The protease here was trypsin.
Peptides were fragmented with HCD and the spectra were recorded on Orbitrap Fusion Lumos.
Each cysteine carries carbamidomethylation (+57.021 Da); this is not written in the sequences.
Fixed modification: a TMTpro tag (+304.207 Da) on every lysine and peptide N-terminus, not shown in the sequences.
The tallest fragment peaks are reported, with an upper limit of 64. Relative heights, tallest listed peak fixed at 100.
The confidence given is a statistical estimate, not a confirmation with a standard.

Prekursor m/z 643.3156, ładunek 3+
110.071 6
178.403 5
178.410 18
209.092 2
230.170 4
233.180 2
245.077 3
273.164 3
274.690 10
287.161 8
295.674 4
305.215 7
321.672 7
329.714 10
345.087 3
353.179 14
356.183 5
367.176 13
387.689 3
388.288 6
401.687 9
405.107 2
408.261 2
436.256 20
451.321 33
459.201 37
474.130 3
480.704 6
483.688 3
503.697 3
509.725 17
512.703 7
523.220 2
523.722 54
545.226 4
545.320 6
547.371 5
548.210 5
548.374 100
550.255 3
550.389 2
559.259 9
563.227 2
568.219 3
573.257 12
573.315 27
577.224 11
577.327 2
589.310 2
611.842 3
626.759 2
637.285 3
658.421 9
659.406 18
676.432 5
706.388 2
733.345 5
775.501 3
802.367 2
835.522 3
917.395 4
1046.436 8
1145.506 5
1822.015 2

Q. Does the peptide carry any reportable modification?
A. Yes: oxidation on M1.

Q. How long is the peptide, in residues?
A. Residues: 10.

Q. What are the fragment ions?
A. y(1) = 451.321, y(2) = 548.374, y(2)(2+) = 274.690, y(3) = 676.432, y(4) = 775.501, b(2) = 589.310, b(5)(2+) = 512.703, b(6)(2+) = 577.224, b(7)(2+) = 626.759, y(3)-H2O = 658.421, y(3)-NH3 = 659.406, b(5)-H2O(2+) = 503.697, b(6)-H2O(2+) = 568.219, CDE internal = 405.107, imm H = 110.071, cleaved tag = 305.215

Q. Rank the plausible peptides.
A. M[+15.9949]HCCDEVQPK 0.95

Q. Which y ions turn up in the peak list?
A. y1, y2, y3 and y4.

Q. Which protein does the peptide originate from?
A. DNA replication licensing factor MCM6 (MCM6, Q14566), residues 634 to 643.

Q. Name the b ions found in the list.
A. b2, b5, b6 and b7.

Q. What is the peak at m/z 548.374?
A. m/z 548.374 is assigned as y(2), that is, the last 2 residues (PK), charge 1+.